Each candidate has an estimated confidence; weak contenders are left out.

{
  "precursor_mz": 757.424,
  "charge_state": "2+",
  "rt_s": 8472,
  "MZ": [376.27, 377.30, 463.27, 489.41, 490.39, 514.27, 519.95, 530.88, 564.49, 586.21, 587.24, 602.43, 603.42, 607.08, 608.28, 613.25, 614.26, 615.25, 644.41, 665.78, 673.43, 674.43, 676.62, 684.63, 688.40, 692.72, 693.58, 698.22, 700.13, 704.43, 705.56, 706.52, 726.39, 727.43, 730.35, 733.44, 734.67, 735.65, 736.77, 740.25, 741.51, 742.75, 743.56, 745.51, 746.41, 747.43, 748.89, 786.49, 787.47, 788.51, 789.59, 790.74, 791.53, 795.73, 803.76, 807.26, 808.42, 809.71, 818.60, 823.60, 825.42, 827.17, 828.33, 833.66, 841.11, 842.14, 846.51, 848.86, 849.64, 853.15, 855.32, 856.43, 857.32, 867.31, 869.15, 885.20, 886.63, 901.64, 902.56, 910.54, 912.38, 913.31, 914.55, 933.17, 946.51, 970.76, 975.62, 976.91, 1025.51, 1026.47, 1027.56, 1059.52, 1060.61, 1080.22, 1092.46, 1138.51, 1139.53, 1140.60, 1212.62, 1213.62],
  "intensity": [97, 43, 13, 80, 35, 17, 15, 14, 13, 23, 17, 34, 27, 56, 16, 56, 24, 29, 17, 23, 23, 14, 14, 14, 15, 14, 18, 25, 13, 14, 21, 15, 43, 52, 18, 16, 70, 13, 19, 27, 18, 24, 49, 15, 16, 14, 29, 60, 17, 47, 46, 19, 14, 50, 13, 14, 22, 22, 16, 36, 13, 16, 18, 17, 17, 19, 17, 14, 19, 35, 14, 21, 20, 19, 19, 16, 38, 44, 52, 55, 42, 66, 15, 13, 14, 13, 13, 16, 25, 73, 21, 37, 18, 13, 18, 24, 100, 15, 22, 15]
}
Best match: C[Nethylmaleimide]GPMVLDALIK[TMT6plex]
Confidence: 0.99
Other contenders: none
Formula: C65[13C]4H117N14[15N]O18S2
Calculated monoisotopic mass: 1512.8247 Da
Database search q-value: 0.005
From protein: Succinate dehydrogenase [ubiquinone] iron-sulfur subunit, mitochondrial (Sdhb, Q9CQA3)
Residues: 70-80
Protein's organism: Mus musculus
Neutral mass: 1512.833 Da
Marked peaks:
* 376.27 = y1
* 489.41 = y2
* 602.43 = y3
* 673.43 = y4
* 788.51 = y5
* 901.64 = y6
* 514.27 = b4
* 613.25 = b5
* 726.39 = b6
* 912.38 = b8
* 1025.51 = b9
* 1138.51 = b10
* 490.39 = y2 isotope
* 614.26 = b5 isotope

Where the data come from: Organism: Mus musculus. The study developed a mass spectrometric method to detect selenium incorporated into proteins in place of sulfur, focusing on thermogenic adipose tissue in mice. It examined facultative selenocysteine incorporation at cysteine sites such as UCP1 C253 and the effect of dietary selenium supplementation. Digestion enzyme: trypsin. The instrument was LTQ Orbitrap Velos, and the fragmentation method was CID. Fragment tolerance: 0.5 m/z.